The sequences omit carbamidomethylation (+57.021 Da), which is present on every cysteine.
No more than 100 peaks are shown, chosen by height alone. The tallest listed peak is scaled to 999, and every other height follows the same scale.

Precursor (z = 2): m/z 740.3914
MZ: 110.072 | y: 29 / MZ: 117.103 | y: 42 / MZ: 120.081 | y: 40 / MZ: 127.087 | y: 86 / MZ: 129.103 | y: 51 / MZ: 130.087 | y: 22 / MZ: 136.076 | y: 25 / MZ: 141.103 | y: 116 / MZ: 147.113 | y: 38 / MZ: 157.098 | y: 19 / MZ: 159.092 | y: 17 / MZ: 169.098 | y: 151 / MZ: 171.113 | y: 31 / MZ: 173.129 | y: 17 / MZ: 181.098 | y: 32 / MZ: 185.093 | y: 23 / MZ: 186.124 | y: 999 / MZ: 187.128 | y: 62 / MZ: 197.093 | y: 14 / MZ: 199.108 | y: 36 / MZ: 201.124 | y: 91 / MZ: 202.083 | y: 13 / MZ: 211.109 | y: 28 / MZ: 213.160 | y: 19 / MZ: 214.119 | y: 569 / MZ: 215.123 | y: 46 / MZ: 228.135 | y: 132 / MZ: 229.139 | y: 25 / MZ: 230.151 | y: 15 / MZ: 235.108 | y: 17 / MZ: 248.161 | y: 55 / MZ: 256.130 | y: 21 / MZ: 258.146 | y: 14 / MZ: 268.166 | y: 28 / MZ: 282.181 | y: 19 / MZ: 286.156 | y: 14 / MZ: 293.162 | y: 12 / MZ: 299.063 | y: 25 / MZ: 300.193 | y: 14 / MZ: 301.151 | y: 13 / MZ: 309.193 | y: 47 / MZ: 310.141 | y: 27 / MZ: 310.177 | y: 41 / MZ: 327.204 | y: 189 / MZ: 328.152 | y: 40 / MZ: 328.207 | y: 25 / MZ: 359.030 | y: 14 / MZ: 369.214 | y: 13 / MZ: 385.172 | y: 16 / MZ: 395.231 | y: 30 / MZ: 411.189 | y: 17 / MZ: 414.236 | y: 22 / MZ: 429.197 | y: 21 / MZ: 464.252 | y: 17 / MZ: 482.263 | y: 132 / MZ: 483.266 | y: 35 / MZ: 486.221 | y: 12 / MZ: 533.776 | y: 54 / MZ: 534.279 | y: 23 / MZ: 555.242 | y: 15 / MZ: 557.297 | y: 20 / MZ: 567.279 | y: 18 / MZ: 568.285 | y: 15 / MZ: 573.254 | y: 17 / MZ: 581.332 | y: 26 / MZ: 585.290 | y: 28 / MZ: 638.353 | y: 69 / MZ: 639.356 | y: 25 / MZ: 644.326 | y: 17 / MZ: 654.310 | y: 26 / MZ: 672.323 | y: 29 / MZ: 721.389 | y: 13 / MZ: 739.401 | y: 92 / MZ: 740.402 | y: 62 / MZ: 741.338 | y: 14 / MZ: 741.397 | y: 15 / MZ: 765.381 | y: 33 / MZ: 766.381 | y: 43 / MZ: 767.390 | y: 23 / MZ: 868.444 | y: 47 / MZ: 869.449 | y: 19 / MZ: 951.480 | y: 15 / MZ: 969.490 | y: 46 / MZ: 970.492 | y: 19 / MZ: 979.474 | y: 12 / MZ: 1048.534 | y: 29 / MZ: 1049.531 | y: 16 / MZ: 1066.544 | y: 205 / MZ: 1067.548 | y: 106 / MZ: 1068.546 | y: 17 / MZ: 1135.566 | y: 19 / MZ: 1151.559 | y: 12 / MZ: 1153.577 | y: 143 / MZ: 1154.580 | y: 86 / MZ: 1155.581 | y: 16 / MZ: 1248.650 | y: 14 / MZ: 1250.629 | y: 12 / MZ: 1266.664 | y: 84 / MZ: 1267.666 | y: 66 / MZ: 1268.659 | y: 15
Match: NVLSPTETGVSFTK, probability 99%
Elemental formula: C65H106N16O23
Monoisotopic mass: 1478.7617 Da
Share of listed intensity explained: 76%
Cleavages seen: 11 of 13
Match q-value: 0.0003
Taxon: Equus caballus
Precursor neutral mass: 1478.768 Da
Order taken from the database: N1-V2, E7-T8
Peak assignments:
  120.08 immonium F
  129.10 y1-H2O
  130.09 y1-NH3
  147.11 y1
  157.10 internal-GV
  171.11 internal-PT-CO
  173.13 internal-LS-CO
  181.10 internal-PT-H2O
  185.09 internal-SP
  186.12 a2
  187.13 a2 iso1
  197.09 b2-NH3
  199.11 internal-PT
  201.12 internal-LS
  213.16 internal-VL
  214.12 b2
  215.12 b2 iso1
  230.15 y2-H2O
  235.11 internal-SF
  248.16 y2
  258.15 internal-TGV
  282.18 internal-VLS-H2O
  300.19 internal-VLS
  309.19 b3-H2O
  310.14 internal-PTE-H2O
  310.18 b3-NH3
  327.20 b3
  328.15 internal-PTE
  328.21 b3 iso1
  395.23 y3
  414.24 b4
  429.20 internal-PTET
  464.25 y4-H2O
  482.26 y4
  483.27 y4 iso1
  486.22 internal-PTETG
  533.78 y10²⁺
  534.28 y10²⁺ iso1
  581.33 y5
  585.29 internal-PTETGV
  638.35 y6
  639.36 y6 iso1
  721.39 y7-H2O
  868.44 y8
  869.45 y8 iso1
  951.48 y9-H2O
  969.49 y9
  970.49 y9 iso1
  1048.53 y10-H2O
  1049.53 y10-H2O iso1
  1066.54 y10
  1067.55 y10 iso1
  1068.55 y10 iso2
  1135.57 y11-H2O
  1153.58 y11
  1154.58 y11 iso1
  1155.58 y11 iso2
  1248.65 y12-H2O
  1266.66 y12
  1267.67 y12 iso1
  1268.66 y12 iso2

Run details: Sample from Equus caballus. Synovial fluid from horses with varying osteoarthritis severity was analysed by label-free proteomics, both native and after ProteoMiner depletion. The study aims to find protein markers that stratify osteoarthritis severity. Sample conditions: material: synovial fluid; extract: ProteoMiner depleted. The sample was digested using trypsin. Tandem mass spectra were obtained on Q Exactive.